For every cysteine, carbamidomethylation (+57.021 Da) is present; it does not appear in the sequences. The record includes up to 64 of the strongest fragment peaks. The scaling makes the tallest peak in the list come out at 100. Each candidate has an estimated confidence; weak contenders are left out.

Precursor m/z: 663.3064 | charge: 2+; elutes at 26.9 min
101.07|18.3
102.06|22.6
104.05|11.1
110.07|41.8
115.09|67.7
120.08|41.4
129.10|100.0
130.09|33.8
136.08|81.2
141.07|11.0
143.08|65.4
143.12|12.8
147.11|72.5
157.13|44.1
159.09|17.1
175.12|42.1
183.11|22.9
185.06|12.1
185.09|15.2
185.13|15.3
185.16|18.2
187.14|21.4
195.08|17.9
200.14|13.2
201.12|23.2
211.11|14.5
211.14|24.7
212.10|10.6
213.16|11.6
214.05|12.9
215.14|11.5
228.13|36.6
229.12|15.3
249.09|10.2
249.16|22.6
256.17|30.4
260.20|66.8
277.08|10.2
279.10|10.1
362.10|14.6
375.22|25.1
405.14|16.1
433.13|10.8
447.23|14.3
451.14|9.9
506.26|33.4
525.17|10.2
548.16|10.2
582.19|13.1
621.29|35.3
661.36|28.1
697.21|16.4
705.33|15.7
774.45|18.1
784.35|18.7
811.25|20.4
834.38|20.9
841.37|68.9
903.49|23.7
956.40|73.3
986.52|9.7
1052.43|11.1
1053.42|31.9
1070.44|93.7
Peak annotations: 147.11 = y1 +K; 260.20 = y2 +I; 375.22 = y3 +D; 506.26 = y4 +M; 621.29 = y5 +D; 784.35 = y6 +Y; 841.37 = y7 +G; 956.40 = y8 +N[Deamidated]; 1070.44 = y9 +N; 143.08 = b2 +AA; 256.17 = b3 +I; 129.10 = y1-H2O; 130.09 = y1-NH3; 1052.43 = y9-H2O; 1053.42 = y9-NH3; 115.09 = a2; 157.13 = internal AI-CO; 185.13 = internal AI; 200.14 = internal IN-CO; 201.12 = internal DI-CO; 228.13 = internal IN; 229.12 = internal DI; 279.10 = internal YD; 362.10 = internal DMD; 451.14 = internal N[Deamidated]GYD; 525.17 = internal YDMD; 104.05 = immonium M; 136.08 = immonium Y
Call: AAINN[Deamidated]GYDMDIK (99%)
Mods: deamidation on N5
Precursor error: +1.0 ppm
Matched intensity: 63%
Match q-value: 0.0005
Protein match: short-chain-enoyl-CoA hydratase (crt, C7G753)
Location: 219-230
Organism: Roseburia intestinalis
Observed mass: 1324.598 Da
Stretches of unproven order: none

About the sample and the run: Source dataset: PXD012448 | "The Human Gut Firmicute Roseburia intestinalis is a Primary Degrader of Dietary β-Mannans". Biological source: Roseburia intestinalis L1-82. Sample conditions: strain: L1-82; genome: PRJNA30005; medium: YCFA with 0.5% glucose; time: mid-exponential phase. Enzyme used for proteolysis: trypsin. Acquired on Q Exactive with HCD.